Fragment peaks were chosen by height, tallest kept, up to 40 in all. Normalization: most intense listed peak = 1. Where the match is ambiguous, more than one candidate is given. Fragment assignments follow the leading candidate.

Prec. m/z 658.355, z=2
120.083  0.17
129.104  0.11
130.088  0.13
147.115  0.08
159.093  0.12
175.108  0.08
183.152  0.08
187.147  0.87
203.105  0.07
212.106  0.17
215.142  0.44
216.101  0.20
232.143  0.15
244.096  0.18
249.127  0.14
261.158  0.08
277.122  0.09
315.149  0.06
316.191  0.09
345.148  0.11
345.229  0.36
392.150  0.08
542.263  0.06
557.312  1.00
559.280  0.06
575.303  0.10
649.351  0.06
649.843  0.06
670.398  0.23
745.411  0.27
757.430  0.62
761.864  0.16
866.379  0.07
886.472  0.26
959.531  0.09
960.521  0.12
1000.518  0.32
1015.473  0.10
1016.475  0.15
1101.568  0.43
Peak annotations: y2 (232.143); y3 (345.229); y5 (557.312); y6 (670.398); y7 (757.430); y8 (886.472); y9 (1000.518); y10 (1101.568); b2 (215.142); b3 (316.191); b5 (559.280); a2 (187.147); parent-H2O^2 (649.351); parent-NH3^2 (649.843); internal TN (216.101); internal NE (244.096)
Shortlist:
1. TLTNESLPDIGR	very high, 99%
PTMs: none | Elemental formula: C55H94N16O21 | Share of listed intensity explained: 67% | Bond coverage: 8 of 11 | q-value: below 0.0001 | Observed mass: 1314.695 Da | Order taken from the database: T1-L2, P8-D9, G11-R12

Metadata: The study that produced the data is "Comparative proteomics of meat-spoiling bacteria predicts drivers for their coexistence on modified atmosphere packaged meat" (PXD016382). Sample conditions: material: bacterial cells; medium: meat simulation medium; time: exponential growth phase. enzyme=trypsin. The instrument was Q Exactive HF-X, and the fragmentation method was HCD.